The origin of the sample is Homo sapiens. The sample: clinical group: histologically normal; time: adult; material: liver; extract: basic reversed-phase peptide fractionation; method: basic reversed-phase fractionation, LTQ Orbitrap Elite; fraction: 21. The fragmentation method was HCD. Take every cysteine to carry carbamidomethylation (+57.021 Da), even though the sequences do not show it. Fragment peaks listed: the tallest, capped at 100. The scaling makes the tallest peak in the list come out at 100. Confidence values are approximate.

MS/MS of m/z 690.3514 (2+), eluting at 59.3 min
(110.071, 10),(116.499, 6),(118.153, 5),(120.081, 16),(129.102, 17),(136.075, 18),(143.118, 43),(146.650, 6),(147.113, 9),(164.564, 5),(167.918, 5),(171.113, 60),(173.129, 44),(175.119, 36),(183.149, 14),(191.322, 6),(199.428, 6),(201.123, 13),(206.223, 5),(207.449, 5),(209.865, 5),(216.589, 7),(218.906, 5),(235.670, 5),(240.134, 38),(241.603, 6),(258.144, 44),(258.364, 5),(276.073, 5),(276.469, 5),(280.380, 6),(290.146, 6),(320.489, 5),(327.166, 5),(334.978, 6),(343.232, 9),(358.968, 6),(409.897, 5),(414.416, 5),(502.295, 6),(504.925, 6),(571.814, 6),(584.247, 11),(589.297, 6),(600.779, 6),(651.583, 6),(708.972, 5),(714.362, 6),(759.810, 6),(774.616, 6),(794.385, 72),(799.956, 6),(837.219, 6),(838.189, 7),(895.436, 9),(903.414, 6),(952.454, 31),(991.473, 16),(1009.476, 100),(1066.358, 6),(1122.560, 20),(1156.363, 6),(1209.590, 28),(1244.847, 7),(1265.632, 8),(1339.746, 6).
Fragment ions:
* 1009.476 = y9
* 794.385 = y6
* 171.113 = b2
* 173.129 = SL-CO internal
* 258.144 = b3
* 143.118 = a2
* 240.134 = b3-H2O
* 175.119 = y1
* 952.454 = y8
* 1209.590 = y11
* 1122.560 = y10
* 136.075 = immonium Y
* 991.473 = y9-H2O
* 201.123 = SL internal
* 584.247 = y4
* 895.436 = y7
* 290.146 = y2
Plausible peptides: {"VASLGGTPLYMDR": 0.99}
Molecular formula: C60H98N16O19S | Calculated mass: 1378.6915 Da | Mass error: -2.3 ppm | From protein: Alanine--glyoxylate aminotransferase (AGXT, P21549) | Location: 185-197 | Species: Homo sapiens | Observed mass: 1378.688 Da